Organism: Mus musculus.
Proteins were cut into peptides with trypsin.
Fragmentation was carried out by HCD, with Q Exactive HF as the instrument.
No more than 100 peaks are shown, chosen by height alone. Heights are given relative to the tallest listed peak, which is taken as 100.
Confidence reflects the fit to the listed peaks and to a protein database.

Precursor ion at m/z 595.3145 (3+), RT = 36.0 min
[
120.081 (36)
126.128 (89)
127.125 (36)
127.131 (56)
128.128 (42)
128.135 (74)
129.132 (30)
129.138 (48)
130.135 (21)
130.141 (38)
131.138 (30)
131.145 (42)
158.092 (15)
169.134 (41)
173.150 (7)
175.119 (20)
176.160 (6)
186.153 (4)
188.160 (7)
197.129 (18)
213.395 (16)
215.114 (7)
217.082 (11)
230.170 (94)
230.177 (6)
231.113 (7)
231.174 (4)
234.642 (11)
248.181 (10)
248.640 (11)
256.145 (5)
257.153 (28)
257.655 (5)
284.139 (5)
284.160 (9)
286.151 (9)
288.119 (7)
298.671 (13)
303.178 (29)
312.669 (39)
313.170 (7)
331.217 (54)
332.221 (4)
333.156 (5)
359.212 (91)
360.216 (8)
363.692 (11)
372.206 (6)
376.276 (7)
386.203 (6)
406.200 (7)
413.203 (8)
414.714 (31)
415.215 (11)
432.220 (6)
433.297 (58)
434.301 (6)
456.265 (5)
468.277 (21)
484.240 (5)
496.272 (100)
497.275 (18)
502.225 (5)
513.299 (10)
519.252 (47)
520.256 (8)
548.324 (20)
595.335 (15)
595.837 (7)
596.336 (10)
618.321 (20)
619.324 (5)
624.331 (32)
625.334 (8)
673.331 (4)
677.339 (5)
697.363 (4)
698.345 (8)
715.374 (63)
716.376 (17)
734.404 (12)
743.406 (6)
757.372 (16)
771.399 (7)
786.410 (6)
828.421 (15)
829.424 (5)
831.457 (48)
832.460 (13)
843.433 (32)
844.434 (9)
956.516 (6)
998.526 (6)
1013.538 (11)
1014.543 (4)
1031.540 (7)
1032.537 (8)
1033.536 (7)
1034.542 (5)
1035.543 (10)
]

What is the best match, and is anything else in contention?
(+229.16)-EHQFGLGAPVSEAGR - high

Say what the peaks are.
175.119,y1+
303.178,y3+
432.220,y4+
519.252,y5+
618.321,y6+
715.374,y7+
786.410,y8+
843.433,y9+
956.516,y10+
1013.538,y11+
359.212,b1+
496.272,b2+
248.640,b2++
624.331,b3+
312.669,b3++
771.399,b4+
386.203,b4++
828.421,b5+
414.714,b5++
998.526,b7+
158.092,y1-NH3+
215.114,y2-NH3+
286.151,y3-NH3+
502.225,y5-NH3+
697.363,y7-H2O+
698.345,y7-NH3+
406.200,b5-NH3++
331.217,a1+
468.277,a2+
743.406,a4+
169.134,internal-PV-CO
197.129,internal-PV
217.082,internal-SE
284.160,internal-PVS
288.119,internal-SEA
333.156,internal-QFG
413.203,internal-PVSE
484.240,internal-PVSEA
120.081,imm F
230.170,whole tag
126.128,reporter ion
127.125,reporter ion
127.131,reporter ion
128.128,reporter ion
128.135,reporter ion
129.132,reporter ion
129.138,reporter ion
130.135,reporter ion
130.141,reporter ion
131.138,reporter ion
131.145,reporter ion
231.174,whole tag isotope
313.170,b3++ isotope
332.221,a1+ isotope
360.216,b1+ isotope
415.215,b5++ isotope
497.275,b2+ isotope
520.256,y5+ isotope
619.324,y6+ isotope
625.334,b3+ isotope
716.376,y7+ isotope
829.424,b5+ isotope
844.434,y9+ isotope
1014.543,y11+ isotope

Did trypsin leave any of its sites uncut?
Missed sites: 0.

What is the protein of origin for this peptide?
Testis specific 10 (Tsga10, A0A668KLF4), residues 29 to 43.

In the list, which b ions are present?
b1, b2, b3, b4, b5 and b7.